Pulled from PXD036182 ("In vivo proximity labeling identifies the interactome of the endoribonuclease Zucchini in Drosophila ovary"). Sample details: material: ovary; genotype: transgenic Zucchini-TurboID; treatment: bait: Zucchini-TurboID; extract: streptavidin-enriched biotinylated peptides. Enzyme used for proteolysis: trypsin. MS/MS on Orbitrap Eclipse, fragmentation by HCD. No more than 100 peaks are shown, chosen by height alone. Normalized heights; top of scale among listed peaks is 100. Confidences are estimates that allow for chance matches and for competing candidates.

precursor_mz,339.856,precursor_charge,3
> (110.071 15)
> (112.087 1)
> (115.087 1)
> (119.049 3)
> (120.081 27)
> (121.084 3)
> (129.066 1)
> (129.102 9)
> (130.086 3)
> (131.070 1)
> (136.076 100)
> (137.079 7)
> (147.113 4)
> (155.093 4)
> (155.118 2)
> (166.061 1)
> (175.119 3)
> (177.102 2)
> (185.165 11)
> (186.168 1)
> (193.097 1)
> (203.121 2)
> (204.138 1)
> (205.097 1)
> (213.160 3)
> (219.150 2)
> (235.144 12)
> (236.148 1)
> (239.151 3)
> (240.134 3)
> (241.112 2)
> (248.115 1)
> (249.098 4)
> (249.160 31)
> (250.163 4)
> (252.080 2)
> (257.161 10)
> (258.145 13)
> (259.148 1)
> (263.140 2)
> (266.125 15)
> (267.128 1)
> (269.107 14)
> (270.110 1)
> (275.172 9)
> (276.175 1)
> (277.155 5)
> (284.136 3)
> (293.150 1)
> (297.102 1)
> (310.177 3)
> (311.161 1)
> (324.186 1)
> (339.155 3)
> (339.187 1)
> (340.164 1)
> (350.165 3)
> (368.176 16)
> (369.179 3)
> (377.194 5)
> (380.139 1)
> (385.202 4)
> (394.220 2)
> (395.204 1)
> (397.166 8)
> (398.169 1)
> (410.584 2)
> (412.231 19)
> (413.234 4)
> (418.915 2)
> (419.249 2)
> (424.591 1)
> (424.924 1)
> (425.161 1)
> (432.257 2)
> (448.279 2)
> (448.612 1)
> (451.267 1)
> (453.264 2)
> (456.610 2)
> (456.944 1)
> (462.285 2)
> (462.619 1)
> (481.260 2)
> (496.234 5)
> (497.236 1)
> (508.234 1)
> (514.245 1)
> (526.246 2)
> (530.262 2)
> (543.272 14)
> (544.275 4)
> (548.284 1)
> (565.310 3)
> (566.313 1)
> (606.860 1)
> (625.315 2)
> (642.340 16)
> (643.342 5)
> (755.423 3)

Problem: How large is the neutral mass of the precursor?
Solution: Applying (m/z − 1.00728) × 3 yields 1016.546 Da.

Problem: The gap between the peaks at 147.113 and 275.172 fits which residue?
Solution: The distance between the peaks is 128.059, which fits the residue mass of glutamine (Q), 128.059.

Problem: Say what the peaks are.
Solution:
| m/z | ion |
|---|---|
| 147.113 | y1+ +K |
| 275.172 | y2+ +Q |
| 412.231 | y3+ +H |
| 543.272 | y4+ +M |
| 642.340 | y5+ +V |
| 755.423 | y6+ +I |
| 263.140 | b2+ +VY |
| 129.102 | y1-H2O+ |
| 130.086 | y1-NH3+ |
| 257.161 | y2-H2O+ |
| 258.145 | y2-NH3+ |
| 394.220 | y3-H2O+ |
| 395.204 | y3-NH3+ |
| 526.246 | y4-NH3+ |
| 625.315 | y5-NH3+ |
| 235.144 | a2+ |
| 185.165 | IV-CO internal |
| 213.160 | IV internal |
| 241.112 | MH-CO internal |
| 249.160 | YI-CO internal |
| 266.125 | HQ internal |
| 269.107 | MH internal |
| 277.155 | YI internal |
| 368.176 | VMH internal |
| 397.166 | MHQ internal |
| 481.260 | IVMH internal |
| 496.234 | VMHQ internal |
| 110.071 | imm(H) |
| 136.076 | imm(Y) |
| 137.079 | imm(Y) isotope |
| 186.168 | IV-CO internal isotope |
| 236.148 | a2+ isotope |
| 250.163 | YI-CO internal isotope |
| 259.148 | y2-NH3+ isotope |
| 267.128 | HQ internal isotope |
| 270.110 | MH internal isotope |
| 276.175 | y2+ isotope |
| 369.179 | VMH internal isotope |
| 398.169 | MHQ internal isotope |
| 413.234 | y3+ isotope |
| 497.236 | VMHQ internal isotope |
| 544.275 | y4+ isotope |
| 643.342 | y5+ isotope |

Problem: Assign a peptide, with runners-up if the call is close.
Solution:
* VYIVMHQK: almost certain